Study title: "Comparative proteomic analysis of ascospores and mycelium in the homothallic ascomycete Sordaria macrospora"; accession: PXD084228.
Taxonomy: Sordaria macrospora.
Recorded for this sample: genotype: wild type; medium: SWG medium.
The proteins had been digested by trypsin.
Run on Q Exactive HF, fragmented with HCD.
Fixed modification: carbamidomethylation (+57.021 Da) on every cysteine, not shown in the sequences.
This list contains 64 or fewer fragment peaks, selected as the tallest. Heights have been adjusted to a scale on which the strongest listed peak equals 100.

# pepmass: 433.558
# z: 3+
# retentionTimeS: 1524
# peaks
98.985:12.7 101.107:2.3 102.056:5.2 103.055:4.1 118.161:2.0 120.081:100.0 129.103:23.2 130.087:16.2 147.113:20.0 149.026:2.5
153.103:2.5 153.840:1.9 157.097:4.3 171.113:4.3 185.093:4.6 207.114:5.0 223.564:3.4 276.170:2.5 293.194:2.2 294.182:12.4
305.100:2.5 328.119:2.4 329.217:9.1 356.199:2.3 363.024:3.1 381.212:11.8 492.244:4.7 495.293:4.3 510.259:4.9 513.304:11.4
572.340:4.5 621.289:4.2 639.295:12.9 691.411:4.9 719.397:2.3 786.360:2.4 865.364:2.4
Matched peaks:
147.11 y1
294.18 y2
381.21 y3
510.26 y4
639.30 y5
786.36 y6
329.22 b3
513.30 b5
129.10 y1-H2O
130.09 y1-NH3
276.17 y2-H2O
492.24 y4-H2O
621.29 y5-H2O
495.29 b5-H2O
101.11 a1
157.10 internal-SP-CO
185.09 internal-SP
102.06 imm(E)
120.08 imm(F)
Sequence: KLSPSFEESFK
Match confidence: 0.99
Intensity explained: 80% | Backbone bonds with an ion: 7 of 10 | Protein: Clustered mitochondria protein homolog (CLU1, A0A8S8ZTN5) | Position in protein: 194-204 | Species: Sordaria macrospora